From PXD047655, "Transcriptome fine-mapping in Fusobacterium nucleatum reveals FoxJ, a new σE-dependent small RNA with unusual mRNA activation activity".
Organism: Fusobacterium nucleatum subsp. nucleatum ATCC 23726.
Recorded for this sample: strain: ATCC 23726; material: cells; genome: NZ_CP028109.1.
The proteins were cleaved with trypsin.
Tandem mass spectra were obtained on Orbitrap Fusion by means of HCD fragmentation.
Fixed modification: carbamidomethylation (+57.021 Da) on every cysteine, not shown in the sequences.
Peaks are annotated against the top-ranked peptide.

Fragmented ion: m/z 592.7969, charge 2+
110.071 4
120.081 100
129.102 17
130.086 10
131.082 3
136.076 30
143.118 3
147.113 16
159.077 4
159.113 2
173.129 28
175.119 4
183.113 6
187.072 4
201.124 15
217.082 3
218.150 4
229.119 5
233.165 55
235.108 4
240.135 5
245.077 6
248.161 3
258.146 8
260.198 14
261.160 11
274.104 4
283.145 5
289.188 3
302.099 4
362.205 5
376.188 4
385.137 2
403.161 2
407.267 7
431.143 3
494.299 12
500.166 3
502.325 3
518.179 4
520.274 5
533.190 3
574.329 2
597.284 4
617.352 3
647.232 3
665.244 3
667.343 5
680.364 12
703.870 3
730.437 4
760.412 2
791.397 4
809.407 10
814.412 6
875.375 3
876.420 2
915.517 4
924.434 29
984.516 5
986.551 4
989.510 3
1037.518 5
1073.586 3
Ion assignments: {"147.11": "y1", "260.20": "y2", "407.27": "y3", "494.30": "y4", "680.36": "y6", "809.41": "y7", "924.43": "y8", "1037.52": "y9", "261.16": "b2", "376.19": "b3", "129.10": "y1-H2O", "130.09": "y1-NH3", "791.40": "y7-H2O", "233.17": "a2", "159.08": "int(EG-CO)", "187.07": "int(EG)", "217.08": "int(ES)", "229.12": "int(LD)", "235.11": "int(SF)", "245.08": "int(DE)", "274.10": "int(GES)", "302.10": "int(DEG)", "431.14": "int(DEGE)", "120.08": "imm(F)"}
Likeliest peptide: FLDEGESFLK (confidence 99%)
Formula: C55H81N11O18
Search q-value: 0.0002
Taxon: Fusobacterium nucleatum
Residues the ladder does not order: G5-E6
Further peaks fit a co-eluting peptide: TVGIFFGTTGGK (2+), giving b2 201.12, b3 258.15, y4 362.21, y6 520.27, y7 667.34, y8 814.41, y10 984.52